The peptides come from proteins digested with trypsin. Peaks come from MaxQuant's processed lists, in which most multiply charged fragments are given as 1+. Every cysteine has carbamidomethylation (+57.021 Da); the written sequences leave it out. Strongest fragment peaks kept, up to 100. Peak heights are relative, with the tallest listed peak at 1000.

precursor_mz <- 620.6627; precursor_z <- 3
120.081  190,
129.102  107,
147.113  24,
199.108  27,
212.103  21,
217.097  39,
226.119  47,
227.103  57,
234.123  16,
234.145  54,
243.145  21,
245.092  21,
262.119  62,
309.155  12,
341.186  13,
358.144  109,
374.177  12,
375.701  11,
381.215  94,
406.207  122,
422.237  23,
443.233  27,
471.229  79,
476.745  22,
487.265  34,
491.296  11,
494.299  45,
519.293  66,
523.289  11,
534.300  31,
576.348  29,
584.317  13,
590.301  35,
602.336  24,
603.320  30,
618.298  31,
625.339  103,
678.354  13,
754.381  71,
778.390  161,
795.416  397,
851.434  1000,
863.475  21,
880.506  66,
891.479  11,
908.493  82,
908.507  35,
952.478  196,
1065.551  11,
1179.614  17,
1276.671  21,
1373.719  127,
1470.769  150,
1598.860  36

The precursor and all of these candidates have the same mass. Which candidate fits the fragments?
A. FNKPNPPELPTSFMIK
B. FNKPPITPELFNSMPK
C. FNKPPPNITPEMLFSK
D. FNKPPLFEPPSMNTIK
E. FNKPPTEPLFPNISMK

Option C. Matched b and y ions per candidate: 9 for A, 8 for B, 22 for C, 8 for D and 8 for E.

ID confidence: very high
Ion assignments: imm F (120.081), y_1-H2O (129.102), y_1 (147.113), internal-TP (199.108), internal-PN (212.103), internal-PE (227.103), a_2 (234.123), y_2 (234.145), internal-NK (243.145), b_2-NH3 (245.092), b_2 (262.119), internal-PPN (309.155), b_6 2+ (341.186), internal-PEM (358.144), internal-EML (374.177), y_3 (381.215), internal-PPPN (406.207), internal-PEML (471.229), y_8 2+ (476.745), b_4 (487.265), y_4 (494.299), internal-PPPNI (519.293), internal-PPNIT (523.289), b_5 (584.317), y_10 2+ (590.301), internal-PEMLF (618.298), y_5 (625.339), y_12-H2O 2+ (678.354), y_6 (754.381), b_7-NH3 (778.390), b_7 (795.416), y_7 (851.434), a_8 (880.506), b_8-NH3 (891.479), b_8 (908.493), y_8 (952.478), y_9 (1065.551), y_10 (1179.614), y_11 (1276.671), y_12 (1373.719), y_13 (1470.769), y_14 (1598.860)